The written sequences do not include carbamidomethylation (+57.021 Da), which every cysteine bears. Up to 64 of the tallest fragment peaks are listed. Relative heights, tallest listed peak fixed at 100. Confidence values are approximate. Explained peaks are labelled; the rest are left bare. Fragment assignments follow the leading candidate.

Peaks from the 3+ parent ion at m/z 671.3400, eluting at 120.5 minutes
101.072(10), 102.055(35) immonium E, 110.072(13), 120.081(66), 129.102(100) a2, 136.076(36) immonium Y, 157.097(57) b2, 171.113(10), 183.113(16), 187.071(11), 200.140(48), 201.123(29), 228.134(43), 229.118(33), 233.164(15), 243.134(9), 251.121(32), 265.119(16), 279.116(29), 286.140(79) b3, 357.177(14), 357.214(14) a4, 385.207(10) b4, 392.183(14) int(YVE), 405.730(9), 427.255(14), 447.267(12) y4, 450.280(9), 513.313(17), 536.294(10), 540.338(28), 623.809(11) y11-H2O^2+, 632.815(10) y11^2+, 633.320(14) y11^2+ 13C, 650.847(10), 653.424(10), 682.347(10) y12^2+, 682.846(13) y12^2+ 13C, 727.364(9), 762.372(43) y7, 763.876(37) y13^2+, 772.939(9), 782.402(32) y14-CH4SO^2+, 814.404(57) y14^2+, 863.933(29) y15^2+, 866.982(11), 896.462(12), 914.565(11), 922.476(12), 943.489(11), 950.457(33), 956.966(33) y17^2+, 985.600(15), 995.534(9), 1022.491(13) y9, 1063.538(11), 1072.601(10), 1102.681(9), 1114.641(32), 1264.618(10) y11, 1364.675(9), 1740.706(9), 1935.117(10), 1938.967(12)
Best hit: VGEVTYVELLM[Oxidation]DAEGKSR (prob. 99%)
Monoisotopic mass: 2010.9932 Da; Error: +2.5 ppm; Share of listed intensity explained: 48%; Bond coverage: 10 of 17; Source protein: Heterogeneous nuclear ribonucleoprotein M (HNRNPM, P52272); Residues: 95-112; Measured neutral mass: 2010.998 Da

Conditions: The sample analysed here came from Homo sapiens. Recorded for this sample: strain: K562; material: nuclear fraction; extract: total protein; method: nanoLC-MS/MS Q Exactive Plus, data-dependent; fraction: unfractionated. Enzyme: trypsin. MS2 fragmentation method: HCD.